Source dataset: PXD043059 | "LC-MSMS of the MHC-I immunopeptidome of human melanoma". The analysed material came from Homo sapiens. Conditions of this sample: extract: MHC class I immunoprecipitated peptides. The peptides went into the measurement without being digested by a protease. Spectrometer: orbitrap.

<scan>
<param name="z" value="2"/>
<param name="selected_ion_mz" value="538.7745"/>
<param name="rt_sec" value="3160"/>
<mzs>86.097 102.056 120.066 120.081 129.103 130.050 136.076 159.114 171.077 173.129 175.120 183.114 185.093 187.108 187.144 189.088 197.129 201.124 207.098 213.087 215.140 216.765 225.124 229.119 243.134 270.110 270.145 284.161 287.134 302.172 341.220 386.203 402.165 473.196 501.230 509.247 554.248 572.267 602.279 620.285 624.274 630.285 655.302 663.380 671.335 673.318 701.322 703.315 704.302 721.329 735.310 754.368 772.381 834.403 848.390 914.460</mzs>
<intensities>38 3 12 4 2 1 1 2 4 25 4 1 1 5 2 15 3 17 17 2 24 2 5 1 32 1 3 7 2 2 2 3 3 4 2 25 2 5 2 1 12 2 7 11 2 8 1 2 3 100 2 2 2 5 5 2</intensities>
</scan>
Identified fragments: {"175.120": "y1 +R", "509.247": "y4 +GYN", "624.274": "y5 +D", "721.329": "y6 +P", "243.134": "b2 +EL", "703.315": "y6-H2O", "704.302": "y6-NH3", "225.124": "b2-H2O", "102.056": "a1", "215.140": "a2", "185.093": "internal-PD-CO", "213.087": "internal-PD", "270.110": "internal-PDG", "86.097": "immonium L/I", "136.076": "immonium Y"}
What it could be:
  ELIPDGYNR - firm
PTMs: none; Calculated mass: 1075.5298 Da; Precursor error: +4.3 ppm; Matched intensity: 56%; Bond coverage: 5 of 8; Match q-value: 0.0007; From protein: Protein ELYS (AHCTF1, Q8WYP5); Position in protein: 512-520; Organism: Homo sapiens; Neutral mass: 1075.534 Da; Residues the ladder does not order: E1-L2, G6-N8